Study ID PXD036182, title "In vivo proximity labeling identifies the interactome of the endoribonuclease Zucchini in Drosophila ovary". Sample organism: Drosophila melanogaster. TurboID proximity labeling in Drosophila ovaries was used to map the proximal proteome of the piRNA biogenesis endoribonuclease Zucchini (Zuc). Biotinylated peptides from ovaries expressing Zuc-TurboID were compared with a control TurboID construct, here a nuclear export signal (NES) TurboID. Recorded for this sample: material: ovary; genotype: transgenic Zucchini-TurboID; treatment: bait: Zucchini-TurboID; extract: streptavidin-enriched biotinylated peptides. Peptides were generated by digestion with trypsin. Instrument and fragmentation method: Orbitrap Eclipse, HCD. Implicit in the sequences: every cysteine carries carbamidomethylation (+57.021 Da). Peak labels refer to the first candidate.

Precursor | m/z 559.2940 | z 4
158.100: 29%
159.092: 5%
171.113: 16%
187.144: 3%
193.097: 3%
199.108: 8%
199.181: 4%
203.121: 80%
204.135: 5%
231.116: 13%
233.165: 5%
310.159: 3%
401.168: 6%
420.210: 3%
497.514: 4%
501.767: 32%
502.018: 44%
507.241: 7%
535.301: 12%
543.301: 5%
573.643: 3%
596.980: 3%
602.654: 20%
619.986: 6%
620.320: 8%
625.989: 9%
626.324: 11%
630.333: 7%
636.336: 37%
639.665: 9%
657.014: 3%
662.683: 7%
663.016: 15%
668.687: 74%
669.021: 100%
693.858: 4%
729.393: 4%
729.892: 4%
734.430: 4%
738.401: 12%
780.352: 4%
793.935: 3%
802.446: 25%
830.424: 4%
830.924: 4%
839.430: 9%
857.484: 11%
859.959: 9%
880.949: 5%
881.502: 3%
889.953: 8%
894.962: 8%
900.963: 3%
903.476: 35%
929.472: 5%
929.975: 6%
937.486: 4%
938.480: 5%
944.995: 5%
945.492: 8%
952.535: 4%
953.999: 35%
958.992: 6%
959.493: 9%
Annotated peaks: y18³⁺ M+1 (669.021) | a2 (203.121) | y18³⁺ (668.687) | y18⁴⁺ M+1 (502.018) | y17³⁺ (636.336) | y17²⁺ (953.999) | y16²⁺ (903.476) | y18⁴⁺ (501.767) | y14²⁺ (802.446) | y16³⁺ (602.654) | internal PT-CO (171.113) | b2 (231.116) | y13²⁺ (738.401) | y14³⁺ (535.301) | y15²⁺ (859.959) | internal PT (199.108) | y17-NH3²⁺ (945.492) | y16-NH3²⁺ (894.962) | internal PTSD (401.168) | y17-H2O²⁺ (944.995) | y2 (204.135) | y9 (952.535) | y13-NH3²⁺ (729.892) | y7 (734.430) | y8 (881.502) | y14-NH3²⁺ (793.935) | y15³⁺ (573.643) | b3-H2O (310.159)
Ranking: {"MVPTSDKGRFYAFGRVFAGK": "99%"}
PTMs: none; Molecular formula: C103H156N28O26S; Calculated mass: 2233.1466 Da; Mass error: +0.1 ppm; Bond coverage: 10 of 19; Protein match: Eukaryotic translation elongation factor 2 (eEF2, P13060); Organism: Drosophila melanogaster; Precursor neutral mass: 2233.147 Da; Order not shown by the fragments: M1-V2, G8-Y11, G14-A18, G19-K20